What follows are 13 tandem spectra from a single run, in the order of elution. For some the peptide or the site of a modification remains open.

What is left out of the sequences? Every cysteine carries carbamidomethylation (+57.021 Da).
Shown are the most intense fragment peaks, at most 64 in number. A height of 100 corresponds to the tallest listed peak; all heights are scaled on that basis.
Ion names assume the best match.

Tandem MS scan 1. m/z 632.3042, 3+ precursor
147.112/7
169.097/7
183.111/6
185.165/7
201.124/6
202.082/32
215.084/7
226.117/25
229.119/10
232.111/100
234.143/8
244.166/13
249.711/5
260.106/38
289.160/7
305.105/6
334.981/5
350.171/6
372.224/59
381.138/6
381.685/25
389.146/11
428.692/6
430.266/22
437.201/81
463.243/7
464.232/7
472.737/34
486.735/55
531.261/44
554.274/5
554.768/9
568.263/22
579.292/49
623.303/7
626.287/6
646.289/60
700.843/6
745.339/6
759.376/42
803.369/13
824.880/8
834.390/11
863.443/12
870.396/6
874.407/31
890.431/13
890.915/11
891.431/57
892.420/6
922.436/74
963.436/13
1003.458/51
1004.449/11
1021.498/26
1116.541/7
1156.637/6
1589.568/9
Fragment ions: y2 = 289.160 | y4 = 531.261 | y5 = 646.289 | y6 = 759.376 | y7 = 922.436 | y8 = 1021.498 | y11 2+ = 700.843 | y14 2+ = 890.915 | b2 = 229.119 | b6 = 745.339 | b7 2+ = 437.201 | b8 2+ = 486.735 | b9 2+ = 568.263 | b13 2+ = 803.369 | y13-NH3 2+ = 824.880 | b7-NH3 2+ = 428.692 | a2 = 201.124 | precursor-NH3 3+ = 626.287
Putative IDs:
1) IDQHNHQVYIDNQNR via the M+1 peak 0.99
Chemical formula: C79H120N28O27

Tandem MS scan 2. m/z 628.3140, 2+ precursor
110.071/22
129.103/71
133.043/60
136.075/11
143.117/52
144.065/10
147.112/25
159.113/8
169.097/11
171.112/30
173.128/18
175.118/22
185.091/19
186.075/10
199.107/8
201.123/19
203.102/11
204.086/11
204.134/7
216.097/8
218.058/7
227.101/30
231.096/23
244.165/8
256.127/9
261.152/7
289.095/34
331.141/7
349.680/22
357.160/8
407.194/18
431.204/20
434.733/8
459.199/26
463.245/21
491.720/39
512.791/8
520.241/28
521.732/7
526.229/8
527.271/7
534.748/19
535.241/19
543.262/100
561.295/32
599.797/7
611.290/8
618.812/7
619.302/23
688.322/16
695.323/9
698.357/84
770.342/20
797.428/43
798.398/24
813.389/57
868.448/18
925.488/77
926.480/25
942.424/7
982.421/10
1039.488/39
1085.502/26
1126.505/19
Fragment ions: y1 = 175.118 | y5 = 561.295 | y6 = 698.357 | y6 2+ = 349.680 | y7 = 797.428 | y8 = 868.448 | y8 2+ = 434.733 | y9 = 925.488 | y9 2+ = 463.245 | y10 = 1085.502 | y10 2+ = 543.262 | y11 2+ = 599.797 | b2 = 171.112 | b3 = 331.141 | b5 = 459.199 | b7 = 695.323 | y10-NH3 2+ = 534.748 | a2 = 143.117 | a5 = 431.204 | precursor-H2O 2+ = 619.302 | int(CG) = 218.058 | int(CGA) = 289.095 | imm. H = 110.071 | imm. C(cam) = 133.043
Putative IDs:
1) GLCGAVHTS(+27.99)VAR 0.65
2) GLCGAVHT(+27.99)SVAR 0.25

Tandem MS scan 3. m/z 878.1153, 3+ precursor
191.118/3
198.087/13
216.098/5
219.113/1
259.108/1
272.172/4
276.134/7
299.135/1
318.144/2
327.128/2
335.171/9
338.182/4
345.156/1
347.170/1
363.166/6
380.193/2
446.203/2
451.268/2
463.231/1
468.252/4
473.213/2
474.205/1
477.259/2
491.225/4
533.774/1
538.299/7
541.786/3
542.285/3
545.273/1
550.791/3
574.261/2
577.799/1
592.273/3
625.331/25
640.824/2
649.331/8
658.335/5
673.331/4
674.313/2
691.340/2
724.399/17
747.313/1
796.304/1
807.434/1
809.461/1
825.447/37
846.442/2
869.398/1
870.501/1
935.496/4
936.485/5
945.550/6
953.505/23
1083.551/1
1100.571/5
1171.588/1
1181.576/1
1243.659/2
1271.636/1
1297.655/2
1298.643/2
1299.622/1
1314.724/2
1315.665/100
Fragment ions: b3 = 216.098 | b4 = 363.166 | b5 = 491.225 | b6 = 592.273 | b7 = 691.340 | b12 = 1297.655 | b12 2+ = 649.331 | y11-H2O = 1315.665 | y11-H2O 2+ = 658.335 | b3-H2O = 198.087 | b4-H2O = 345.156 | b5-H2O = 473.213 | b6-H2O = 574.261 | b7-H2O = 673.331 | b7-NH3 = 674.313 | b12-NH3 2+ = 640.824 | a4 = 335.171 | a5 = 463.231 | int(AF-CO) = 191.118 | int(AF) = 219.113 | int(FQ) = 276.134 | int(AFQ) = 347.170 | int(NN(+0.98)LM) = 474.205
Putative IDs:
1) GSAFQTVSSLYREQLNN(+0.98)LMTTLR via the M+2 peak 0.40
2) GSAFQTVSSLYREQLN(+0.98)NLMTTLR via the M+2 peak 0.30
3) GSAFQTVSSLYREQ(+0.98)LNNLMTTLR via the M+2 peak 0.20

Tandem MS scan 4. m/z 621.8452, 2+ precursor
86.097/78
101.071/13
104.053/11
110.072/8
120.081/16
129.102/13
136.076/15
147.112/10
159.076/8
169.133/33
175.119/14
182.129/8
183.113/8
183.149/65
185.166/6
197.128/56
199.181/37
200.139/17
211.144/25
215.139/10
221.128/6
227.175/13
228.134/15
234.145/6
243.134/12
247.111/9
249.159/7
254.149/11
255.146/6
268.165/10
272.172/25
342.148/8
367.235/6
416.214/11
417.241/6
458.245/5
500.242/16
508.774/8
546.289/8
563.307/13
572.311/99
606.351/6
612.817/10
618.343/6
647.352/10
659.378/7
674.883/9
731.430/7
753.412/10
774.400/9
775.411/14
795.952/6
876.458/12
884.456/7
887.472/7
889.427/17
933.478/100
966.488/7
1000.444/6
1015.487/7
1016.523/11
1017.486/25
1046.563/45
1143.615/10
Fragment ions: y1 = 175.119 | y2 = 272.172 | y5 = 647.352 | y6 = 775.411 | y7 = 876.458 | y8 = 933.478 | y9 = 1046.563 | y10 = 1143.615 | y10 2+ = 572.311 | b2 = 197.128 | b4 = 367.235 | y2-NH3 = 255.146 | y10-H2O 2+ = 563.307 | a2 = 169.133 | int(GT) = 159.076 | int(PI-CO) = 183.149 | int(PI) = 211.144 | int(PIG) = 268.165 | imm. L/I = 86.097 | imm. Q = 101.071 | imm. F = 120.081
Putative IDs:
1) VPIGTQS(+27.99)FIPR 0.85
Chemical formula: C57H91N15O16
Precursor mass error: -0.8 ppm

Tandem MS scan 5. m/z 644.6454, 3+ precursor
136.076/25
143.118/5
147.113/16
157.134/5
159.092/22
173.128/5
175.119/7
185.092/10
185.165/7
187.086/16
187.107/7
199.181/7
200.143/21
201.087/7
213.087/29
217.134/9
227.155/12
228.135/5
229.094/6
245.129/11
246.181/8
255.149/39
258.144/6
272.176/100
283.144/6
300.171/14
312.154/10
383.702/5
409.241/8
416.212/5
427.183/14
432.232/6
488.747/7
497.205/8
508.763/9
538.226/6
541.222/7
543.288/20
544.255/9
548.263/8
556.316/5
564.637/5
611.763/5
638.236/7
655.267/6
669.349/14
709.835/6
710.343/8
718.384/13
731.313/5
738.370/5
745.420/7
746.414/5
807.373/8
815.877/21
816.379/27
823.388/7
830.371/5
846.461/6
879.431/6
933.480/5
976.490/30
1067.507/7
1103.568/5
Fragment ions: y1 = 147.113 | y2 = 246.181 | y3 = 409.241 | y4 = 556.316 | y7 = 879.431 | y8 = 976.490 | y8 2+ = 488.747 | y12 2+ = 709.835 | y14 2+ = 815.877 | y14 3+ = 544.255 | b2 = 300.171 | y14-NH3 2+ = 807.373 | a2 = 272.176 | int(PDV) = 312.154 | int(PDVD) = 427.183 | int(PDVDN) = 541.222 | int(PDVDNN) = 655.267 | int(PGEHFY) = 731.313 | imm. Y = 136.076 | imm. W = 159.092 | y12 2+ 13C = 710.343 | y14 2+ 13C = 816.379
Putative IDs:
1) WIPDVDNNPGEHFYVK via the M+2 peak 0.99
Chemical formula: C90H124N22O26

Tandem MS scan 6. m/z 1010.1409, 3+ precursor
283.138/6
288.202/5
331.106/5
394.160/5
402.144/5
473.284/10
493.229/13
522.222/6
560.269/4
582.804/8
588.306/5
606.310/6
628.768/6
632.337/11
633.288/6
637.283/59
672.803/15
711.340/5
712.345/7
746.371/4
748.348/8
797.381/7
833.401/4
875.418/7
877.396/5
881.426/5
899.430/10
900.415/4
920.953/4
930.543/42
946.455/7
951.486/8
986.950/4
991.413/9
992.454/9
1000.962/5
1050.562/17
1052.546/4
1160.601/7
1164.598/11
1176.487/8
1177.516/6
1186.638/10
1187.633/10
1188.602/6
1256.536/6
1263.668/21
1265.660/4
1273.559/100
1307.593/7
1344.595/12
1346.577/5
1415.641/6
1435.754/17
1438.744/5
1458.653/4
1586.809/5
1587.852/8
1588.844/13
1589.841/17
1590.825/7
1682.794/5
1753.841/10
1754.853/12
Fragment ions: y2 = 288.202 | y4 = 473.284 | y5 = 588.306 | y6 = 748.348 | y7 = 877.396 | y8 = 991.413 | y10 = 1176.487 | y11 = 1273.559 | y11 2+ = 637.283 | y12 = 1344.595 | y12 2+ = 672.803 | y13 = 1415.641 | b9 = 951.486 | b10 = 1050.562 | b11 = 1164.598 | b11 2+ = 582.804 | b12 = 1263.668 | b12 2+ = 632.337 | b13 2+ = 712.345 | b16 = 1682.794 | b17 = 1753.841 | y11-NH3 = 1256.536 | y11-NH3 2+ = 628.768 | b15-H2O 2+ = 797.381 | b16-NH3 2+ = 833.401 | int(PGQ) = 283.138 | b17 13C = 1754.853
Putative IDs:
1) AVTDSINHLVNVCTSAAPGQNECDNAIR via the M+2 peak 0.99
Chemical formula: C122H200N40O46S2

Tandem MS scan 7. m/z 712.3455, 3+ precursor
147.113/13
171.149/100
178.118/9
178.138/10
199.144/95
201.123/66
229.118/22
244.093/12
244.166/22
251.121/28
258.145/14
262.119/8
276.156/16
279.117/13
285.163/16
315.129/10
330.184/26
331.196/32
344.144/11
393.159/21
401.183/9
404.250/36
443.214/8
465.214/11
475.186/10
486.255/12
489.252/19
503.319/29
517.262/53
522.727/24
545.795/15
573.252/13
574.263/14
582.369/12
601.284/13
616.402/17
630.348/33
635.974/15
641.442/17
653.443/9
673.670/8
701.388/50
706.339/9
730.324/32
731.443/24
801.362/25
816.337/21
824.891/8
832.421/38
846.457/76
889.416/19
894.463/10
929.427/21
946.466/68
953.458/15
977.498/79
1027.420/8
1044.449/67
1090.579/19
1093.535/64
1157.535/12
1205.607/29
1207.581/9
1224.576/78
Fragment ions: y1 = 147.113 | y2 = 276.156 | y3 = 404.250 | y4 = 503.319 | y5 = 616.402 | y7 = 846.457 | y8 = 977.498 | y8 2+ = 489.252 | y9 = 1090.579 | y9 2+ = 545.795 | y10 = 1205.607 | y14 2+ = 824.891 | y15 2+ = 889.416 | y16 2+ = 953.458 | y16 3+ = 635.974 | y17 3+ = 673.670 | b2 = 229.118 | b4 = 486.255 | b5 = 601.284 | b6 = 730.324 | b7 = 801.362 | b7 2+ = 401.183 | b8 = 929.427 | b8 2+ = 465.214 | b9 = 1044.449 | b9 2+ = 522.727 | b10 = 1157.535 | y2-H2O = 258.145 | b9-NH3 = 1027.420 | a2 = 201.123 | precursor-NH3 3+ = 706.339 | int(QD) = 244.093 | int(AQD) = 315.129 | int(DDI) = 344.144 | int(DDIV) = 443.214 | int(DLMD) = 475.186
Putative IDs:
1) DLKEDEAQDLMDDIVKEK via the M+1 peak 0.99
Chemical formula: C89H148N22O36S

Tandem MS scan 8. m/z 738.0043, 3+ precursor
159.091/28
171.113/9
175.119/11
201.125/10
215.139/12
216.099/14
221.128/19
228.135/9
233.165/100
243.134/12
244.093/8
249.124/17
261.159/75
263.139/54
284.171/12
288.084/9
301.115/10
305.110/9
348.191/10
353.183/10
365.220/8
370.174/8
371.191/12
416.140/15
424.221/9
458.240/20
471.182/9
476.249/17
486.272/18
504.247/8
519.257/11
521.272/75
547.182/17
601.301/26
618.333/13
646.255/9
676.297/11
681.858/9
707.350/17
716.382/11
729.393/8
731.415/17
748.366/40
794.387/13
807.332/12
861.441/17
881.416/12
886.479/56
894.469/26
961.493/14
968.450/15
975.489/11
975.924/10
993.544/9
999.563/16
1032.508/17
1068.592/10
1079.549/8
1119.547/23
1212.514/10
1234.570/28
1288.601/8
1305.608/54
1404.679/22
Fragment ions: y2 = 284.171 | y4 = 486.272 | y5 = 601.301 | y6 = 748.366 | y7 = 861.441 | y8 = 975.489 | y9 = 1032.508 | y10 = 1119.547 | y11 = 1234.570 | y12 = 1305.608 | y13 = 1404.679 | y18 2+ = 975.924 | b2 = 261.159 | b6 = 676.297 | b7 = 807.332 | y12-NH3 = 1288.601 | a2 = 233.165 | a3 = 348.191 | int(VA) = 171.113 | int(DQ-CO) = 216.099 | int(NL) = 228.135 | int(DQ) = 244.093 | int(DGD) = 288.084 | int(GDQ) = 301.115 | int(DGDQ) = 416.140
Putative IDs:
1) IFDGDQMVADSGNLFDTTHK via the M+1 peak 0.99
Chemical formula: C95H143N25O34S

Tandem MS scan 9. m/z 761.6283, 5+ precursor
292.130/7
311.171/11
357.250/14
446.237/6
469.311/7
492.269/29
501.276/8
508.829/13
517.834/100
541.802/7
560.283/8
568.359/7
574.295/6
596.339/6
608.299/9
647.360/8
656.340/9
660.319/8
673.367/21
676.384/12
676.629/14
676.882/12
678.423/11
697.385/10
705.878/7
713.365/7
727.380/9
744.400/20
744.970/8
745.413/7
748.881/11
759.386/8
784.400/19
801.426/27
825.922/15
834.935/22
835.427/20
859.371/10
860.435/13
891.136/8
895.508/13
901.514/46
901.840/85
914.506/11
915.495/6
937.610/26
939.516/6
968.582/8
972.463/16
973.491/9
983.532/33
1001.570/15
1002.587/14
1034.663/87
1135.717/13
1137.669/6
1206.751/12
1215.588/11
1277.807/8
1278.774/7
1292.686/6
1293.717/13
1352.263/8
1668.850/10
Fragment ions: y3 = 357.250 | y8 = 937.610 | y8 2+ = 469.311 | y9 = 1034.663 | y9 2+ = 517.834 | y10 = 1135.717 | y10 2+ = 568.359 | y11 = 1206.751 | y26 3+ = 901.514 | b4 = 446.237 | b5 = 560.283 | b6 = 673.367 | b7 = 744.400 | b8 = 801.426 | b9 = 914.506 | y9-H2O 2+ = 508.829 | b6-NH3 = 656.340 | b7-NH3 = 727.380 | b8-NH3 = 784.400 | b10-H2O = 983.532 | int(PPEIIK) = 678.423
Putative IDs:
1) VFAQNIAGISVPSSASNSVEIKDPLAATPPEIIKPLK via the M+2 peak 0.85
2) VFAQNIAGISVPSSASN(+0.98)SVEIKDPLAATPPEIIKPLK via the M+1 peak 0.05
Chemical formula: C172H285N43O53

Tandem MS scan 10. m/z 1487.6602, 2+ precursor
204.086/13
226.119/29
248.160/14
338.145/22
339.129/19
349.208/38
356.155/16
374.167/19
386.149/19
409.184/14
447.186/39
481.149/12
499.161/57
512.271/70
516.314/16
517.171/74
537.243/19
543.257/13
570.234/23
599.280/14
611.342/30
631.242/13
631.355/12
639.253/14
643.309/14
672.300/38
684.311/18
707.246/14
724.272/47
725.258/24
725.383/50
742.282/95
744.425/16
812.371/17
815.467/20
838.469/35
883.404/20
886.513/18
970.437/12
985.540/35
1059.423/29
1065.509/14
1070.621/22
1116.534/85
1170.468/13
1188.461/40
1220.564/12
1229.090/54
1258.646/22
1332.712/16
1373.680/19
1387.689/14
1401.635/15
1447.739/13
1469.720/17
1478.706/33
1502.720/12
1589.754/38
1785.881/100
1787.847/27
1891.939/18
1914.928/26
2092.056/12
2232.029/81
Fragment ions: y2 = 248.160 | y3 = 349.208 | y4 = 512.271 | y5 = 611.342 | y6 = 725.383 | y7 = 838.469 | y8 = 985.540 | y10 = 1258.646 | y11 = 1373.680 | y12 = 1502.720 | y13 = 1589.754 | y15 = 1785.881 | y16 = 1914.928 | y19 = 2232.029 | y19 2+ = 1116.534 | y21 2+ = 1229.090 | b5 = 517.171 | b7 = 742.282 | b10 = 1059.423 | b11 = 1188.461 | y21-NH3 2+ = 1220.564 | b4-H2O = 339.129 | b5-H2O = 499.161 | b7-H2O = 724.272 | b7-NH3 = 725.258 | b11-H2O = 1170.468 | int(PQ) = 226.119 | int(CPQ) = 386.149 | int(PGYE) = 447.186 | int(PQPGY) = 543.257 | int(PSCPQ) = 570.234 | int(PGYEPV) = 643.309 | int(PQPGYE) = 672.300
Putative IDs:
1) DGPSCPQPGYEPVSEDCLFLNVYTTK via the M+1 peak 0.90
Chemical formula: C130H193N31O45S2

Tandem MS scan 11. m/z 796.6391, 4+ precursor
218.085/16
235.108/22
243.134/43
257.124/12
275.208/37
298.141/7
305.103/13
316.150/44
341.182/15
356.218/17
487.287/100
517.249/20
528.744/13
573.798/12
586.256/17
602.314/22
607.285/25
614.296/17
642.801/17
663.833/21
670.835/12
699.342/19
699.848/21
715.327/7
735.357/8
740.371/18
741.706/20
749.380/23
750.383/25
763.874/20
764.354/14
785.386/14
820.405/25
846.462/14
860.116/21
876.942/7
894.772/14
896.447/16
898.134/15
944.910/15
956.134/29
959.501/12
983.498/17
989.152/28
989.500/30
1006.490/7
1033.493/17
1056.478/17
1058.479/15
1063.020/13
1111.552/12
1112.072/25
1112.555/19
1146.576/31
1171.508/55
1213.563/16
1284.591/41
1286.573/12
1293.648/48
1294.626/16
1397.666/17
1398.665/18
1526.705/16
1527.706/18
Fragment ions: y2 = 275.208 | y4 = 487.287 | y5 = 602.314 | y6 = 749.380 | y7 = 896.447 | y8 = 1056.478 | y8 2+ = 528.744 | y9 = 1171.508 | y9 2+ = 586.256 | y10 = 1284.591 | y10 2+ = 642.801 | y11 = 1397.666 | y11 2+ = 699.342 | y12 = 1526.705 | y12 2+ = 763.874 | y13 2+ = 820.405 | y14 2+ = 876.942 | y24 3+ = 956.134 | y25 3+ = 989.152 | b3 = 316.150 | b10 = 1058.479 | b13 2+ = 715.327 | b3-H2O = 298.141 | int(LE) = 243.134 | int(ANA) = 257.124 | int(PDK) = 341.182 | int(ELL) = 356.218 | y11 2+ 13C = 699.848 | y6 13C = 750.383 | y11 13C = 1398.665 | y12 13C = 1527.706
Putative IDs:
1) SEVANAQDKDLEELLEILDCFFDPDKK via the M+2 peak 0.99
Chemical formula: C139H217N33O50S

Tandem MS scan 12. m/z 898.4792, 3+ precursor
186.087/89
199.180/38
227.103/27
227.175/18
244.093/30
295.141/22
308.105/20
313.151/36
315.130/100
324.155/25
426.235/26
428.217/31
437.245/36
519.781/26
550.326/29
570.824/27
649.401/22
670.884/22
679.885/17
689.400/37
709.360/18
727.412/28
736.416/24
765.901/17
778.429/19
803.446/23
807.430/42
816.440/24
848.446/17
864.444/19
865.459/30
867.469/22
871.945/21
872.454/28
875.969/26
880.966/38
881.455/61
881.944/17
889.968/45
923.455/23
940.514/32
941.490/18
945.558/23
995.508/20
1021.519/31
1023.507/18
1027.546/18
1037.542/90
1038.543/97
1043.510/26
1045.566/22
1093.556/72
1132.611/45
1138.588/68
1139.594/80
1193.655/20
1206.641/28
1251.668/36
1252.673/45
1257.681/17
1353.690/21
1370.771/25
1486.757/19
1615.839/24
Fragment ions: y8 = 923.455 | y10 = 1093.556 | y11 = 1206.641 | y12 = 1353.690 | b11 = 1027.546 | b12 2+ = 570.824 | b14 2+ = 670.884 | b5-NH3 = 426.235
Putative IDs:
1) KGSIGTVMIGT(-18.01)ILSM(+15.99)LGIQTTDSMLK 0.15
2) KGSIGT(-18.01)VMIGTILSM(+15.99)LGIQTTDSMLK 0.15

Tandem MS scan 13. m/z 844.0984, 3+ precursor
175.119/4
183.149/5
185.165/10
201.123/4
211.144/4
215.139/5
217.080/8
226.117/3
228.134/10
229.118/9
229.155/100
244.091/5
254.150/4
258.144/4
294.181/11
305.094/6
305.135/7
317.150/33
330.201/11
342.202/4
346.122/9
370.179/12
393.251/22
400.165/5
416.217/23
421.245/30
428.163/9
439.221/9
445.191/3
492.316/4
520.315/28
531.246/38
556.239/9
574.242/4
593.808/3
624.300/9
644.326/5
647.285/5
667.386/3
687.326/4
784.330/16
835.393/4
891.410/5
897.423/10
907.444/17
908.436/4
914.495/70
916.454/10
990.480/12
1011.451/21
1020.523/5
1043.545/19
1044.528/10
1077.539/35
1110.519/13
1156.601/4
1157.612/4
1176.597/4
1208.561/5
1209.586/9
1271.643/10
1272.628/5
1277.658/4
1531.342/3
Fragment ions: y3 = 439.221 | y5 = 624.300 | y6 = 784.330 | y7 = 897.423 | y8 = 1011.451 | y9 = 1110.519 | b6 = 574.242 | b7 = 687.326 | b9 = 891.410 | b10 = 990.480 | y2-H2O = 258.144 | b6-H2O = 556.239
Putative IDs:
1) SGDQSVLFGVITTLVNLCNAYEK via the M+2 peak 0.90
Chemical formula: C111H178N28O37S

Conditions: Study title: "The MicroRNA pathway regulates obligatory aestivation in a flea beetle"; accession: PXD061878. Organism of origin: Psylliodes chrysocephalus. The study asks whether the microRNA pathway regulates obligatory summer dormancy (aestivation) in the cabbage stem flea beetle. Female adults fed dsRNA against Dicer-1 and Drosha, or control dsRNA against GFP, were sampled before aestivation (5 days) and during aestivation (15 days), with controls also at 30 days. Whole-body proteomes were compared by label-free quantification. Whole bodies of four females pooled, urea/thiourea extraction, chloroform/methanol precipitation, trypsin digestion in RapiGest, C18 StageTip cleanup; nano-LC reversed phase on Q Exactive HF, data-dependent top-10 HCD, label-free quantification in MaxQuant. Conditions of this sample: material: whole body, adult females (pool of 4). Digestion: trypsin. Fragmentation technique: HCD.